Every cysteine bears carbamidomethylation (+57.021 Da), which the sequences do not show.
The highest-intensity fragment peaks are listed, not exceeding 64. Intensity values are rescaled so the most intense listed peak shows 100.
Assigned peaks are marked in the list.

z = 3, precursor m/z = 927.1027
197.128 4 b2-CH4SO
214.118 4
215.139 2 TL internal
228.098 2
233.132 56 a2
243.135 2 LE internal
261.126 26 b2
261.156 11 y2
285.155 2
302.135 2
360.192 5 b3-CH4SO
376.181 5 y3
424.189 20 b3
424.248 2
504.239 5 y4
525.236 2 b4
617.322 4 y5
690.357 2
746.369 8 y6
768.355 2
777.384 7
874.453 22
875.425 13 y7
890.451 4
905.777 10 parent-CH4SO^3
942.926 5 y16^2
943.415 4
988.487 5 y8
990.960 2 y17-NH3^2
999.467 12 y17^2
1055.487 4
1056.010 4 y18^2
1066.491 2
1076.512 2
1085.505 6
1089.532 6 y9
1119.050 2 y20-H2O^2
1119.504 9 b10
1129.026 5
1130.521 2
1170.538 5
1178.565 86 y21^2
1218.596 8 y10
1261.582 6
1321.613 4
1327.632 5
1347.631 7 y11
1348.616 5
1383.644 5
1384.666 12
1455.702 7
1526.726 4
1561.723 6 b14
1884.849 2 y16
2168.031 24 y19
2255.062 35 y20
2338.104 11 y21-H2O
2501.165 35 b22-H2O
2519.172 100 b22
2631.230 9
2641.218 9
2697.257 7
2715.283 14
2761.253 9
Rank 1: M(+15.99)IYTSGIISDANKEETLEELQDNK with a sodium ion in place of a proton (+21.982 Da); the site is not settled
Estimated probability: 90%
Also possible: none found
Neutral mass: 2778.286 Da

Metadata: Sample from Sordaria macrospora. The sample: material: mycelium; medium: biomalt maize medium (BMM), liquid; time: 3 days growth; extract: anti-TagRFP-T pulldown, in-gel tryptic digest. Proteins were subjected to digestion with trypsin. Tandem mass spectra were obtained on Q Exactive HF. Fragment peaks have been charge-reduced to 1+ wherever their charge could be determined.